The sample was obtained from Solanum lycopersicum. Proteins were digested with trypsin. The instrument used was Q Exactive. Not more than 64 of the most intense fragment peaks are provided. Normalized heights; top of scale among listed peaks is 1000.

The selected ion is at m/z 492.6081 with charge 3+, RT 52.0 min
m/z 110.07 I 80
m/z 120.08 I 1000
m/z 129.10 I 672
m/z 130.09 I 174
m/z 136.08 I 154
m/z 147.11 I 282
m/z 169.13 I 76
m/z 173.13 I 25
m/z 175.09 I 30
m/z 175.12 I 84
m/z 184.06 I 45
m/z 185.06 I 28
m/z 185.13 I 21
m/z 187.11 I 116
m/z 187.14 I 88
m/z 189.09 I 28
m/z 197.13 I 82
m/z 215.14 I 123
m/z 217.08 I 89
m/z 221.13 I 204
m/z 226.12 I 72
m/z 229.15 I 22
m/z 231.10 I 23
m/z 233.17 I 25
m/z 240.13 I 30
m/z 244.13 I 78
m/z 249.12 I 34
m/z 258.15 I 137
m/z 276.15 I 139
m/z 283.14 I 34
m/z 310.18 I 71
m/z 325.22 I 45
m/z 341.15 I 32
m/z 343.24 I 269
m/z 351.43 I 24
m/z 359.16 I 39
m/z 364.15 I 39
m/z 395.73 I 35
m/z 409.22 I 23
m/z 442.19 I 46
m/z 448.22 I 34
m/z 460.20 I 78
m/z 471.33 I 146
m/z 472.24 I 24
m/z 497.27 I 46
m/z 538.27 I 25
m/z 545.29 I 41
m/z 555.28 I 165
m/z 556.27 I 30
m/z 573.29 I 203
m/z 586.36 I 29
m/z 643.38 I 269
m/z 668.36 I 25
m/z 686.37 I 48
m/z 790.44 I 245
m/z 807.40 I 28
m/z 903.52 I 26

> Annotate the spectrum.
* 120.08 = Imm-F
* 129.10 = y1-H2O
* 147.11 = y1
* 643.38 = y6
* 343.24 = y3
* 790.44 = y7
* 573.29 = b5
* 130.09 = y1-NH3
* 555.28 = b5-H2O
* 471.33 = y4
* 215.14 = internal TL
* 187.14 = internal TL-CO
* 197.13 = internal PV
* 244.13 = internal DK
* 460.20 = b4
* 169.13 = internal PV-CO
* 686.37 = b6
* 442.19 = b4-H2O
* 325.22 = y3-H2O
* 545.29 = a5
* 359.16 = b3
* 395.73 = y7++
* 448.22 = internal FGDK
* 341.15 = b3-H2O
* 586.36 = y5
* 903.52 = y8
* 668.36 = b6-H2O
* 229.15 = y2-NH3

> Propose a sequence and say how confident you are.
DDKTLLFGDKPVK 98%

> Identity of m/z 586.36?
The peak at m/z 586.36 is the ion y5, which here means the last 5 residues (DKPVK), charge 1+.

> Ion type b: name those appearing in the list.
b3, b4, b5 and b6.

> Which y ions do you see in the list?
y1, y3, y4, y5, y6, y7 and y8.

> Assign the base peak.
Ion Imm-F is the peak at m/z 120.08: the immonium ion of phenylalanine.